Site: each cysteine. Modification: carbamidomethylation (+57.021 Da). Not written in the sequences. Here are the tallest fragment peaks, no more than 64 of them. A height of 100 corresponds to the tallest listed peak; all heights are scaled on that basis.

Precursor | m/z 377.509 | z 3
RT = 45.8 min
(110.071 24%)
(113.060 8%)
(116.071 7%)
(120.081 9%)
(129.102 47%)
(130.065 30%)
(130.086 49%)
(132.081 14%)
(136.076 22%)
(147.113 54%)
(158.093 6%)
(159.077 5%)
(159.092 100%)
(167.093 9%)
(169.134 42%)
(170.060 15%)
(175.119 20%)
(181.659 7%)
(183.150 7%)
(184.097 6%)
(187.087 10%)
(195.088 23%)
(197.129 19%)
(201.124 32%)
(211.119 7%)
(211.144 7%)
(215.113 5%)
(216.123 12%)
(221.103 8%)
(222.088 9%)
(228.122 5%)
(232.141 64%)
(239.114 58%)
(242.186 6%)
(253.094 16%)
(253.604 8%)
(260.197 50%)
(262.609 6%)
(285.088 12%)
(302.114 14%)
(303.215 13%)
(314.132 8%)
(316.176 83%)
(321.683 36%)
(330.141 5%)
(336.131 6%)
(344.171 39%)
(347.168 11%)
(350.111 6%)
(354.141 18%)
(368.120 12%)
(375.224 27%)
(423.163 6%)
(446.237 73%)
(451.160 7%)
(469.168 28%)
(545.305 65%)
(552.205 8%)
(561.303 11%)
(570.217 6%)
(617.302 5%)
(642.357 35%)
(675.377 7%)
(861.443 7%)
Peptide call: THDDTWDIK
Certainty: 0.99
Next best: none close
Modifications: none
Calculated mass: 1129.5040 Da
Matched intensity: 38%
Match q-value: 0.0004
Observed mass: 1129.505 Da
Stretches of unproven order: T1-H2
Peaks accounted for: 110.071 [immonium H]; 129.102 [y1-H2O]; 130.086 [y1-NH3]; 147.113 [y1]; 159.092 [immonium W]; 211.119 [a2]; 221.103 [b2-H2O]; 239.114 [b2]; 242.186 [y2-H2O]; 260.197 [y2]; 336.131 [b3-H2O]; 354.141 [b3]; 368.120 [HDD internal]; 375.224 [y3]; 451.160 [b4-H2O]; 469.168 [b4]; 552.205 [b5-H2O]; 561.303 [y4]; 570.217 [b5]
Probable co-eluting peptide: LPVVDGR (2+), giving 175.119 [y1]; 211.144 [b2]; 232.141 [y2]; 347.168 [y3]; 446.237 [y4]; 545.305 [y5]; 642.357 [y6]

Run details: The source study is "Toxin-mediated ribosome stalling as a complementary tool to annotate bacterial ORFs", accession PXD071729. Species sampled: Mycobacterium tuberculosis H37Rv. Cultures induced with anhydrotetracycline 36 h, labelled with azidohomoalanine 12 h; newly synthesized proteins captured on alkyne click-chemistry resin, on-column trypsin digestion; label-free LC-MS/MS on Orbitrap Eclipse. Digested with trypsin. Spectra from Orbitrap Eclipse.